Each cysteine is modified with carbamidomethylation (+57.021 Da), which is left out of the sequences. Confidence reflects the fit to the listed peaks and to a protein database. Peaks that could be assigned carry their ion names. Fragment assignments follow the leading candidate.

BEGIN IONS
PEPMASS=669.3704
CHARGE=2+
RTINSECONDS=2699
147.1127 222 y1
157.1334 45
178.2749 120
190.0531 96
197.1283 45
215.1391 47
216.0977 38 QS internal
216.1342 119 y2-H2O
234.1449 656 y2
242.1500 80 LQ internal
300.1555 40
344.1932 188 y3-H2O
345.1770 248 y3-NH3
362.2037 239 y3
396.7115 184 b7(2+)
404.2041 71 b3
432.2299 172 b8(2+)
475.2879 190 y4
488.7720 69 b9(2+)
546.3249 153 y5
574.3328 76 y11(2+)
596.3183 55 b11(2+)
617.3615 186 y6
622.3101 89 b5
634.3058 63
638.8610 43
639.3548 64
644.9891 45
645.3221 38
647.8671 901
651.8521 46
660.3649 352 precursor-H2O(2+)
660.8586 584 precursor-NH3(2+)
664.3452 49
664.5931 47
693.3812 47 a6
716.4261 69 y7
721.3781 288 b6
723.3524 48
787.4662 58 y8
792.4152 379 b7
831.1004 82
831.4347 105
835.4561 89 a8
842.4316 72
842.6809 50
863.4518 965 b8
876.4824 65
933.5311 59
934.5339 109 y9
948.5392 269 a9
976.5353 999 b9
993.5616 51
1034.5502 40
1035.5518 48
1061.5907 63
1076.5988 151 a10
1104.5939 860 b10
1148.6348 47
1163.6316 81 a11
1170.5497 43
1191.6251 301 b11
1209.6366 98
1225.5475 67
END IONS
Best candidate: (carb)-FGRFAVAALQSK, good, 85%
Formula: C61H96N18O16; Calculated mass: 1336.7252 Da; Source protein: ORC ubiquitin ligase 1 (OBI1, Q5W0B1); Protein's organism: Homo sapiens; Residues whose order the peaks leave open: G2-R3

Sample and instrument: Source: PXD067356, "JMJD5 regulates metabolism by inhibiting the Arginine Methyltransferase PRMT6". The study's record names Homo sapiens and Mus musculus. Conditions of this sample: genotype: JMJD5 catalytically dead mutant. Digestion: trypsin. Spectra were acquired by HCD fragmentation; the instrument was Orbitrap Fusion Lumos.